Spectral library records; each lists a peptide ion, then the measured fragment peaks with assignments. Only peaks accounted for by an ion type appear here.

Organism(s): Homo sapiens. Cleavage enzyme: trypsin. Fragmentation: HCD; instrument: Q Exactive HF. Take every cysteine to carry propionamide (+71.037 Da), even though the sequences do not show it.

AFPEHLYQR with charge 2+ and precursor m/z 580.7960
84.045 94 immonium E-H2O
86.097 916 immonium L/I
101.071 64 immonium Q
102.055 57 immonium E
110.071 380 immonium H
112.087 64 immonium R-NH3
120.081 841 immonium F
136.075 190 immonium Y
158.092 52 y1-NH3+
175.118 310 y1+
191.117 769 a2+
199.107 193 PE-CO internal
219.112 125 b2+
223.154 54 HL-CO internal
227.101 204 PE internal
251.149 68 HL internal
267.108 54 EH internal
303.176 65 y2+
358.694 541 y5++
364.158 147 PEH internal
414.211 115 y6-H2O++
423.214 103 y6++
462.738 58 y7-H2O++
466.239 322 y3+
471.741 999 y7++
477.244 50 PEHL internal
716.381 504 y5+
845.420 217 y6+
942.475 657 y7+
Chance of being right: 0.99

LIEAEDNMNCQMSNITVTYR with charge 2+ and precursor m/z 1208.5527
175.119 289 y1+
199.180 302 a2+
201.087 69 EA internal
227.175 204 b2+
230.077 46 DN internal
338.180 65 y2+
439.229 887 y3+
538.297 272 y4+
639.346 999 y5+
752.427 236 y6+
866.473 280 y7+
953.499 577 y8+
1084.534 523 y9+
1195.585 71 y10-NH3+
1212.601 536 y10+
1386.659 435 y11+
1483.679 103 y12-NH3+
1500.690 490 y12+
1501.682 604 y12+ iso1
1631.728 89 y13+
1745.771 317 y14+
1860.792 313 y15+
Chance of being right: 0.99

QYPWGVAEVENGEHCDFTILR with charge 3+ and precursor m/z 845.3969
175.119 364 y1+
264.133 815 a2+
274.117 419 b2-H2O+
288.201 113 y2+
292.129 125 b2+
300.155 98 VAE internal
341.159 492 PWG internal
357.177 72 GVAE internal
440.228 292 PWGV internal
511.264 86 PWGVA internal
615.263 271 b5-NH3+
640.308 96 PWGVAE internal
649.400 458 y5+
679.810 103 y11-NH3++
748.358 378 y19+++
764.440 115 y6+
802.372 273 y13++
839.728 122 parent-NH3+++
866.898 106 y14++
902.413 659 y15++
902.919 999 y15++ iso1
938.474 441 y7+
980.461 642 y17++
980.958 927 y17++ iso1
1073.498 410 y18++
1075.540 566 y8+
1113.523 282 y19-NH3++
1122.023 464 y19++
1375.629 357 y11+
1504.687 334 y12+
1603.757 135 y13+
Chance of being right: 0.99